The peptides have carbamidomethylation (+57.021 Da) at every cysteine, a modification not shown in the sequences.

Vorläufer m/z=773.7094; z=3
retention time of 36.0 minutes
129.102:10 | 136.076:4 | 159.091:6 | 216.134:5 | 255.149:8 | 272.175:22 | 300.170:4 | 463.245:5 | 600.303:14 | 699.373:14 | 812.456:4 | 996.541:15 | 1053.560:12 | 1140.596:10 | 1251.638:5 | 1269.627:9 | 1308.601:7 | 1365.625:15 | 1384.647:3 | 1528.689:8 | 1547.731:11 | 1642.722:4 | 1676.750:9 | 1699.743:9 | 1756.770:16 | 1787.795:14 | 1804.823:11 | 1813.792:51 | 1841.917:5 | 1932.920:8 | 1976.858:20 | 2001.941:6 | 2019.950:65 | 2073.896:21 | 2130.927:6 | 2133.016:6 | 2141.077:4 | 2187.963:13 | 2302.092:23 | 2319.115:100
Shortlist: {"WISKQEYDESGPSIVHRKC": "99%"}
Modifications: only the fixed ones
Theoretical neutral mass: 2318.1114 Da
Intensity explained: 63%
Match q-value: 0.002
Measured neutral mass: 2318.106 Da
Order not shown by the fragments: P12-S13, R17-K18
Peak assignments:
y3	463.245
y4	600.303
y5	699.373
y6	812.456
y8	996.541
y9	1053.560
y10	1140.596
y11	1269.627
y12	1384.647
y13	1547.731
y14	1676.750
y15	1804.823
y16	1932.920
y17	2019.950
y18	2133.016
b2	300.170
b18	2141.077
y11-H2O	1251.638
y15-NH3	1787.795
y17-H2O	2001.941
a2	272.175
parent	2319.115
internal SK	216.134
immonium Y	136.076
immonium W	159.091

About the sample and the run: The biological material was derived from Mus musculus. Data were acquired on peptides that had not been treated with a protease. These spectra were measured on Q Exactive.